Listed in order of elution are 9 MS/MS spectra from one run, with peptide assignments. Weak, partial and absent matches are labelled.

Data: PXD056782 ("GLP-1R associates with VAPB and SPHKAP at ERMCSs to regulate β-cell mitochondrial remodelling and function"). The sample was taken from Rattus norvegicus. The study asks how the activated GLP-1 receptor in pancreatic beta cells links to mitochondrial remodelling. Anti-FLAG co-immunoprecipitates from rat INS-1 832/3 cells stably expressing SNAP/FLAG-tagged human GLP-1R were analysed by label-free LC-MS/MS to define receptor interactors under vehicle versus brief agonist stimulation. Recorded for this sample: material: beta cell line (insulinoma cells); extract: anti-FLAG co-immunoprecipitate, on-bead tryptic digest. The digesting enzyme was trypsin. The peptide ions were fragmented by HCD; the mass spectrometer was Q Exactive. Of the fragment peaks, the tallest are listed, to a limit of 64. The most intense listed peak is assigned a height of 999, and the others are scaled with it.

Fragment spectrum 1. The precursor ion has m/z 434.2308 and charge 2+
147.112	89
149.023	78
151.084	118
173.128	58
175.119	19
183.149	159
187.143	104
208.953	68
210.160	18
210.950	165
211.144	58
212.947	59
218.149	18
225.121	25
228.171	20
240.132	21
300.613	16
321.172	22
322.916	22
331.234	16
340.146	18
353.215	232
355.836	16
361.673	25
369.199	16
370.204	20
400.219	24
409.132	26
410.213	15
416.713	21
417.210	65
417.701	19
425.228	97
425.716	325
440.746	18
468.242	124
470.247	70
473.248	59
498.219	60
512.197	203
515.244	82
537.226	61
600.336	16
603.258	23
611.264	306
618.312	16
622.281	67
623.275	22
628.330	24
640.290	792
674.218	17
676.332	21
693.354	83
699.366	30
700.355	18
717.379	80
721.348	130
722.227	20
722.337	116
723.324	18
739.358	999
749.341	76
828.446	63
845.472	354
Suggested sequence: KVGDDIAK and a sodium ion in place of a proton (+21.982 Da), position not fixed by the fragments
Match confidence: 0.90
Peak labels: 147.112 -> y1; 218.149 -> y2; 331.234 -> y3; 468.242 -> y4; 640.290 -> y6; 739.358 -> y7; 228.171 -> b2; 400.219 -> b4; 537.226 -> b5; 721.348 -> b7; 622.281 -> y6-H2O; 722.337 -> y7-NH3; 361.673 -> y7-NH3²⁺; 210.160 -> b2-H2O; 211.144 -> b2-NH3; 693.354 -> a7; 425.228 -> precursor-H2O²⁺; 425.716 -> precursor-NH3²⁺; 409.132 -> int(VGDD[+21.9819])

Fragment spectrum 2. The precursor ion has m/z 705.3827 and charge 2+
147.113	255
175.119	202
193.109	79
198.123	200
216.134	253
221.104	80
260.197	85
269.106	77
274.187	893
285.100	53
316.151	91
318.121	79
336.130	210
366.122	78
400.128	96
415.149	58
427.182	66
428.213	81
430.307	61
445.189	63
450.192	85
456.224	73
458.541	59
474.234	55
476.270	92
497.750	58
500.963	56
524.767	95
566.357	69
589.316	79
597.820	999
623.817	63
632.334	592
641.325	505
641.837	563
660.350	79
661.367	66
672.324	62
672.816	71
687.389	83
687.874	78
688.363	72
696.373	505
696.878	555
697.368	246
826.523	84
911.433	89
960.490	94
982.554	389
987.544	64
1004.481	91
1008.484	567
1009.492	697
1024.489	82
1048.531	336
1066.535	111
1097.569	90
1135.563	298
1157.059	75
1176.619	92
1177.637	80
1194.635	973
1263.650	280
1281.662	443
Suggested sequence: KSPDSDVAVTLKK plus a sodium ion in place of a proton (+21.982 Da), site not determined
Match confidence: 0.90
Peak labels: 147.113 -> y1; 982.554 -> y9; 1097.569 -> y10; 1194.635 -> y11; 597.820 -> y11²⁺; 1281.662 -> y12; 216.134 -> b2; 428.213 -> b4; 1135.563 -> b11; 1263.650 -> b12; 632.334 -> b12²⁺; 1176.619 -> y11-H2O; 589.316 -> y11-NH3²⁺; 198.123 -> b2-H2O; 318.121 -> b6-NH3²⁺; 623.817 -> b12-NH3²⁺; 696.373 -> precursor-H2O²⁺; 696.878 -> precursor-NH3²⁺

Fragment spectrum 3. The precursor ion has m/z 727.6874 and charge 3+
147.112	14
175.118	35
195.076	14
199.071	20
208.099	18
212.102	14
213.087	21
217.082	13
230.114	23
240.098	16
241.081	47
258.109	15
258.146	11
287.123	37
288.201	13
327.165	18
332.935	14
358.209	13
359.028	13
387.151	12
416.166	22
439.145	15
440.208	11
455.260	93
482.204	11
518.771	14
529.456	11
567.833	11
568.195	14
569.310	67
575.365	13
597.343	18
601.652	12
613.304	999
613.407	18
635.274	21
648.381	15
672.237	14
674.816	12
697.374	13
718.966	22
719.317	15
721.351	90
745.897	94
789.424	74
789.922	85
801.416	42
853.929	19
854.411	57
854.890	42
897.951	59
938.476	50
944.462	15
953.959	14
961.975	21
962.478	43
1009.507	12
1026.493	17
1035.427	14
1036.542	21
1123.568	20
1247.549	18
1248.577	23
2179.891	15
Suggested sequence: QEESESPVERPLTENPPNK at M+1
Match confidence: 0.99
Chemical formula: C91H146N26O36
Theoretical neutral mass: 2179.0393 Da
Bonds covered: 11 of 18
Protein: SRSF protein kinase 1 (Srpk1, A0A9K3Y6Q8)
Location: 306-324
Taxon: Rattus norvegicus
Residues the ladder does not order: V8-E14, P17-N18
Peak labels: 147.112 -> y1; 358.209 -> y3; 455.260 -> y4; 569.310 -> y5; 697.374 -> y12²⁺; 745.897 -> y13²⁺; 789.424 -> y14²⁺; 853.929 -> y15²⁺; 961.975 -> y17²⁺; 1026.493 -> y18²⁺; 258.109 -> b2; 387.151 -> b3; 240.098 -> b2-H2O; 241.081 -> b2-NH3; 672.237 -> b6-H2O; 854.890 -> b15-NH3²⁺; 230.114 -> a2; 721.351 -> precursor-H2O³⁺; 789.922 -> y14²⁺+i; 962.478 -> y17²⁺+i

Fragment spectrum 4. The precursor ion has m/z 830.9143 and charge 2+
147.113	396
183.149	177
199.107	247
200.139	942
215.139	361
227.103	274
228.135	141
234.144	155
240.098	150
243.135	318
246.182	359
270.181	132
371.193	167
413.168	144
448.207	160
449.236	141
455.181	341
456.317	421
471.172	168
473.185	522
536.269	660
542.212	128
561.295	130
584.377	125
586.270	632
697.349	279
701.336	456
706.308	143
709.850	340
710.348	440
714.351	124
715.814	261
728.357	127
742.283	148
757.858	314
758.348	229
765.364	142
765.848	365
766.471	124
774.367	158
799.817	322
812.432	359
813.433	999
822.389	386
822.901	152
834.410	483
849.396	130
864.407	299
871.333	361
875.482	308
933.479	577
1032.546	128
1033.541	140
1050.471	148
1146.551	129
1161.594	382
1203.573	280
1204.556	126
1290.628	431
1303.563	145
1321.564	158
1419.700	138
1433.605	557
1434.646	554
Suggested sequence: LEQEEVVHLQATDK and a sodium ion in place of a proton (+21.982 Da), position not fixed by the fragments
Match confidence: 0.90
Protein: Complement C1q subcomponent subunit B (C1qb, P31721)
Location: 216-229
Taxon: Rattus norvegicus
Peak labels: 147.113 -> y1; 697.349 -> y6; 834.410 -> y7; 933.479 -> y8; 1032.546 -> y9; 1161.594 -> y10; 1290.628 -> y11; 709.850 -> y12²⁺; 774.367 -> y13²⁺; 243.135 -> b2; 371.193 -> b3; 728.357 -> b6; 757.858 -> b13²⁺; 701.336 -> y12-NH3²⁺; 765.364 -> y13-H2O²⁺; 765.848 -> y13-NH3²⁺; 215.139 -> a2; 822.389 -> precursor-NH3²⁺; 710.348 -> y12²⁺+i; 1033.541 -> y9+i

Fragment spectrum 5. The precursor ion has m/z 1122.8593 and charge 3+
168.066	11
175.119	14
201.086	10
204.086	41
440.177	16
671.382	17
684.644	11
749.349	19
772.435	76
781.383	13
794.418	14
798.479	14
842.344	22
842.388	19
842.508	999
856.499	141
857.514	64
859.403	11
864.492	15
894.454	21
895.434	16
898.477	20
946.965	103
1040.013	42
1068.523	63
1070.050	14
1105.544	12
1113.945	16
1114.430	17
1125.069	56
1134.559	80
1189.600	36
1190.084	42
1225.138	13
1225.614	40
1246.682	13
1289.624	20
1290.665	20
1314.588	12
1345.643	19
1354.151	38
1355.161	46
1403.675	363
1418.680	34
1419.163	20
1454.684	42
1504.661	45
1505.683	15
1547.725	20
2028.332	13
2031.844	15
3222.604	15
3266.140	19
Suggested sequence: EAAGEAEEEAELGSVPGGERPAGEGQGEPSSRPK at M+2
Match confidence: 0.90
Chemical formula: C137H218N42O57
Theoretical neutral mass: 3363.5451 Da
Bonds covered: 10 of 33
Protein: Calmodulin regulated spectrin-associated protein family, member 3 (Camsap3, A0A8I6AHT4)
Location: 674-707
Taxon: Rattus norvegicus
Residues the ladder does not order: E1-A2, A3-A6, E9-A10, S14-V15, P16-E28, P29-K34
Peak labels: 671.382 -> y6; 946.965 -> y19²⁺; 1040.013 -> y21²⁺; 1068.523 -> y22²⁺; 1125.069 -> y23²⁺; 1189.600 -> y24²⁺; 1289.624 -> y26²⁺; 1354.151 -> y27²⁺; 1418.680 -> y28²⁺; 201.086 -> b2; 1345.643 -> y27-NH3²⁺; 440.177 -> b5-H2O

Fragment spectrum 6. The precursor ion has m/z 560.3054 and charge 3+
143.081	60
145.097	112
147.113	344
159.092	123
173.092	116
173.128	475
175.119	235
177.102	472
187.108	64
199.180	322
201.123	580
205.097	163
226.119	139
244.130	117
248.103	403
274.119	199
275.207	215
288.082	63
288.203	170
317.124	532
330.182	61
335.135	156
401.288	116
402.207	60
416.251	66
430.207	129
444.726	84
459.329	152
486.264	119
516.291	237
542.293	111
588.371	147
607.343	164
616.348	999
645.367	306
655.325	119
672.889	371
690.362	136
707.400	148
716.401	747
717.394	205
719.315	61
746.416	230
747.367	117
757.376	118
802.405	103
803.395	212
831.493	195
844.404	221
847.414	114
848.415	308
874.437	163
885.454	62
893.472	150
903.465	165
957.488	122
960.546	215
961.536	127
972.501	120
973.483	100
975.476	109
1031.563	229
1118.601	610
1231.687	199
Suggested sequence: [+43.0058]-GFSLLSAEDKEALKK
Match confidence: 0.80
Peak labels: 147.113 -> y1; 275.207 -> y2; 459.329 -> y4; 588.371 -> y5; 831.493 -> y7; 416.251 -> y7²⁺; 1031.563 -> y9; 516.291 -> y9²⁺; 1118.601 -> y10; 1231.687 -> y11; 616.348 -> y11²⁺; 672.889 -> y12²⁺; 716.401 -> y13²⁺; 248.103 -> b2; 335.135 -> b3; 848.415 -> b8; 607.343 -> y11-H2O²⁺; 707.400 -> y13-H2O²⁺; 317.124 -> b3-H2O; 430.207 -> b4-H2O; 173.128 -> int(SL-CO); 201.123 -> int(SL); 244.130 -> int(DK)

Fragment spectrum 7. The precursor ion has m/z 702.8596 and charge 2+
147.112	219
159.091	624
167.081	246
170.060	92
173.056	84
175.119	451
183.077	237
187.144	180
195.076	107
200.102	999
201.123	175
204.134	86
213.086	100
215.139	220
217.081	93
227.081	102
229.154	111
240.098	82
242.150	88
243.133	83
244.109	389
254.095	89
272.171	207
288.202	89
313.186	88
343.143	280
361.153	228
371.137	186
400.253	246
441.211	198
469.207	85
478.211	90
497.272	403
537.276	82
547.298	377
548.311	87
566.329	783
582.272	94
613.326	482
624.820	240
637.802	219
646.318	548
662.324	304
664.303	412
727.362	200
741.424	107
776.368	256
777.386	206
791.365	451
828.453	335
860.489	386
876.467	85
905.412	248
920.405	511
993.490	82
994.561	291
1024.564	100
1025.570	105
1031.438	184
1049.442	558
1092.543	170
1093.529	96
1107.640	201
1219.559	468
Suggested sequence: AQISEVLPS[+79.9663]PVGK
Match confidence: 0.98
Chemical formula: C59H102N15O22P
Theoretical neutral mass: 1403.7061 Da
Bonds covered: 8 of 12
Protein: DNA topoisomerase 2-alpha (Top2a, P41516)
Location: 1202-1214
Taxon: Rattus norvegicus
Residues the ladder does not order: A1-Q2, S4-E5, P8-S9, P10-V11
Peak labels: 147.112 -> y1; 204.134 -> y2; 400.253 -> y4; 664.303 -> y6; 777.386 -> y7; 876.467 -> y8; 1092.543 -> y10; 200.102 -> b2; 313.186 -> b3; 741.424 -> b7; 566.329 -> y6-H3PO4; 994.561 -> y10-H3PO4; 1107.640 -> y11-H3PO4; 183.077 -> b2-NH3

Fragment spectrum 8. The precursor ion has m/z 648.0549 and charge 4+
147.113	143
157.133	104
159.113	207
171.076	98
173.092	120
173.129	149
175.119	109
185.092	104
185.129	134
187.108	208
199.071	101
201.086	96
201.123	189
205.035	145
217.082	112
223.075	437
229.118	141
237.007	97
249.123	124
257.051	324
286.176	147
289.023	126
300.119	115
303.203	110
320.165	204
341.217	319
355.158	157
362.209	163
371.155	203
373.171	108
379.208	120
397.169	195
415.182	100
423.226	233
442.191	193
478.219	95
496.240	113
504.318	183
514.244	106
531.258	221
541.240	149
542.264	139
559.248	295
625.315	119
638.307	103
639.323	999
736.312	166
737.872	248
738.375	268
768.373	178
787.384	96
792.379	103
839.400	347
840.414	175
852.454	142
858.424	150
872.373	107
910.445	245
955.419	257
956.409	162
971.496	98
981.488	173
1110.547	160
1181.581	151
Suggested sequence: ESTAAYQTSSSPPIDAAAAEPYGFR at M+2
Match confidence: 0.90
Chemical formula: C113H167N29O41
Theoretical neutral mass: 2586.1874 Da
Bonds covered: 10 of 24
Protein: Microtubule-associated protein 1B (Map1b, P15205)
Location: 1802-1826
Taxon: Rattus norvegicus
Residues the ladder does not order: E1-S2, T3-S11, P12-A16, G23-F24
Peak labels: 175.119 -> y1; 379.208 -> y3; 542.264 -> y4; 639.323 -> y5; 320.165 -> y5²⁺; 768.373 -> y6; 839.400 -> y7; 910.445 -> y8; 981.488 -> y9; 737.872 -> y14²⁺; 217.082 -> b2; 199.071 -> b2-H2O; 300.119 -> b3-H2O; 371.155 -> b4-H2O; 442.191 -> b5-H2O; 423.226 -> int(PPID); 738.375 -> y14²⁺+i

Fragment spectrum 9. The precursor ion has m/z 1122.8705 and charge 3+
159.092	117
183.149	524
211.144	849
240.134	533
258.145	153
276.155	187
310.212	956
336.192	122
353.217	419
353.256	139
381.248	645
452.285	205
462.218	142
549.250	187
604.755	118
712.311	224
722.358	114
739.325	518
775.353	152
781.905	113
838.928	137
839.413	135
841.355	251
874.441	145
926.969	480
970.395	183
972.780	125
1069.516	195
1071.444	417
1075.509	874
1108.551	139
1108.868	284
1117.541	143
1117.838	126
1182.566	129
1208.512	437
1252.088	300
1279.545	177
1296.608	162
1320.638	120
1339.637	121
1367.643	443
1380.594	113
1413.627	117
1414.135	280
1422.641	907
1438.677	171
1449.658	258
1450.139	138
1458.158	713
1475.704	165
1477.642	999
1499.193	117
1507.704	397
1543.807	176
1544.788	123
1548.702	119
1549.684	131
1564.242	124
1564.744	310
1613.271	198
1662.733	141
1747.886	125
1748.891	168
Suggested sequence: [+43.0058]-VPLVAPEDLRDDVIENAPTAHTEEYSGEEK
Match confidence: 0.85
Chemical formula: C144H224N38O55
Theoretical neutral mass: 3365.5899 Da
Bonds covered: 18 of 29
Residues the ladder does not order: P6-D8, L9-E15, N16-A17, G27-E28, E29-K30
Peak labels: 276.155 -> y2; 462.218 -> y4; 549.250 -> y5; 712.311 -> y6; 841.355 -> y7; 970.395 -> y8; 1071.444 -> y9; 1208.512 -> y10; 604.755 -> y10²⁺; 1279.545 -> y11; 1380.594 -> y12; 1477.642 -> y13; 739.325 -> y13²⁺; 1662.733 -> y15; 1252.088 -> y22²⁺; 1422.641 -> y25²⁺; 1458.158 -> y26²⁺; 1507.704 -> y27²⁺; 1564.242 -> y28²⁺; 1075.509 -> y29³⁺; 240.134 -> b2; 353.217 -> b3; 452.285 -> b4; 258.145 -> y2-H2O; 1413.627 -> y25-H2O²⁺; 1414.135 -> y25-NH3²⁺; 1449.658 -> y26-NH3²⁺; 1499.193 -> y27-NH3²⁺; 183.149 -> int(PL-CO); 211.144 -> int(PL); 310.212 -> int(PLV); 381.248 -> int(PLVA); 1564.744 -> y28²⁺+i